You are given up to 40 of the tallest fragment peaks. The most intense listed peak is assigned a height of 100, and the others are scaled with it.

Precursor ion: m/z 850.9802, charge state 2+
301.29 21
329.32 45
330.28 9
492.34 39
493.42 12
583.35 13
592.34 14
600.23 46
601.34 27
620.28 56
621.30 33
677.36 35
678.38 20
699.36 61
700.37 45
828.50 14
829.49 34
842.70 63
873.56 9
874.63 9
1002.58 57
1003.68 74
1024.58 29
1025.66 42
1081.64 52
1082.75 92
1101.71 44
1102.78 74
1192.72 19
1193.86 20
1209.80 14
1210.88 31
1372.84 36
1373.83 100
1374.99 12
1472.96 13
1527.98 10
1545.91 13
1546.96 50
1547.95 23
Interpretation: [TMT6plex]-VYQGPVEVPAGTVR
Match confidence: 99%
Formula: C74[13C]4H126N19[15N]O22
Error: -0.1 ppm
Matched intensity: 45%
Bonds covered: 7 of 13
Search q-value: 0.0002
Protein: Ubiquitinconjugating enzyme subfamily protein (PAPYR_6789, A0ABQ8UK41)
Precursor neutral mass: 1699.946 Da
Order taken from the database: P5-V6, P9-R14
Peak labels:
* 600.23 = y6
* 699.36 = y7
* 828.50 = y8
* 1024.58 = y10
* 1081.64 = y11
* 1209.80 = y12
* 1372.84 = y13
* 329.32 = b1
* 492.34 = b2
* 620.28 = b3
* 677.36 = b4
* 873.56 = b6
* 1002.58 = b7
* 1101.71 = b8
* 583.35 = y6-NH3
* 1192.72 = y12-NH3
* 301.29 = a1
* 592.34 = a3
* 493.42 = b2 M+1
* 678.38 = b4 M+1

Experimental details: The sample under study is from Paratrimastix pyriformis. The sample: material: cells; tmt channels: differential centrifugation subcellular fractions (LOPIT). Proteolytic enzyme: trypsin. The instrument was Orbitrap Fusion, and the fragmentation method was CID. Fragment masses are of low resolution, good to about 0.5 m/z.